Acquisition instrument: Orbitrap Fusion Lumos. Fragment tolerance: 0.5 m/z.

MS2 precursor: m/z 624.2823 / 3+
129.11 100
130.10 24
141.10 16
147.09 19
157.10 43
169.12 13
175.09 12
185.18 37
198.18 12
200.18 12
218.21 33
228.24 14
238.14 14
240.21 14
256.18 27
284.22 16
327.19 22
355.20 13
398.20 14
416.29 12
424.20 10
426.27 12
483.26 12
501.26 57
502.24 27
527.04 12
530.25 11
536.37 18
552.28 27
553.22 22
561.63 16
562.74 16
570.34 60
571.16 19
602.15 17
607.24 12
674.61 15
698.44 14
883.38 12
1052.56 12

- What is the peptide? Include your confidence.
  SPAAVKS(ph)PGEAKS(ph)PGEAK
Match confidence: 99%

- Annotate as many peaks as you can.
  129.11 (y1-H2O+), 570.34 (y6-H3PO4+), 501.26 (y5+), 157.10 (a2+), 185.18 (b2+), 218.21 (y2+), 552.28 (b16+++), 256.18 (b3+), 327.19 (b4+), 147.09 (y1+), 571.16 (y6-H3PO4+ isotope), 536.37 (b6-H2O+), 674.61 (y13-H3PO4++), 238.14 (b3-H2O+), 228.24 (a3+), 698.44 (y7-H3PO4+), 1052.56 (y11-H3PO4+), 200.18 (y2-H2O+), 527.04 (y11-H3PO4++ or y10++), 426.27 (b5+)

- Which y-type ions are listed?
  y1, y2 and y5.

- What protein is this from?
  Neurofilament heavy polypeptide (Nefh, P19246), residues 733 to 750.

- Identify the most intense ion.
  It is y1-H2O+ at m/z 129.11: the last residue (K), charge 1+ after loss of water.